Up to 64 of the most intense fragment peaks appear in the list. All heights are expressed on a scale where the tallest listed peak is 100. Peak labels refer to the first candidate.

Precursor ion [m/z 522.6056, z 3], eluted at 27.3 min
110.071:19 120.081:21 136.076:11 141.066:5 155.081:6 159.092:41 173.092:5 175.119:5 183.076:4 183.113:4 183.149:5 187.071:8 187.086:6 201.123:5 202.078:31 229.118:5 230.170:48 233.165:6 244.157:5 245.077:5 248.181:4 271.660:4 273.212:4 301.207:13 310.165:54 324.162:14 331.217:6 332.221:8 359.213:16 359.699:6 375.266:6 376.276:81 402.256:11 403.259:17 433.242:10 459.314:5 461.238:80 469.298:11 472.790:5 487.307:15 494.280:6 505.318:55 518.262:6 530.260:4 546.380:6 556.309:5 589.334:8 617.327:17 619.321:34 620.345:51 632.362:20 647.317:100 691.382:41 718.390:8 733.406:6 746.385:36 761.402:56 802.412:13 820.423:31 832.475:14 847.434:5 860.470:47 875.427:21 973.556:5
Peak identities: imm W 159.092; internal AD 187.071; internal VE-CO 201.123; internal VE 229.118; cleaved tag 230.170; y2-H2O++ 244.157; internal DE 245.077; a1 273.212; b1 301.207; y1 376.276; a2 433.242; b2 461.238; y2-H2O 487.307; y2 505.318; a3 619.321; y3 620.345; b3 647.317; y4 691.382; a4 718.390; b4 746.385; y5-H2O 802.412; y5 820.423; a5 847.434; b5 875.427
Call: [TMT6plex]-AC[Carbamidomethyl]WVEADEK[TMT6plex] (0.99)
Elemental formula: C63[13C]8H110N14[15N]2O21S
Theoretical neutral mass: 1564.7961 Da
Bonds covered: 8 of 8
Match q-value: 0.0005
Observed mass: 1564.795 Da

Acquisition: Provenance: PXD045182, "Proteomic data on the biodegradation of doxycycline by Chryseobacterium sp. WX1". The sample under study is from Chryseobacterium sp. P567. Conditions of this sample: strain: WX1; material: cells; time: 24 h; medium: doxycycline degradation medium. Cleaved with trypsin. These are HCD spectra acquired on Orbitrap Exploris 480.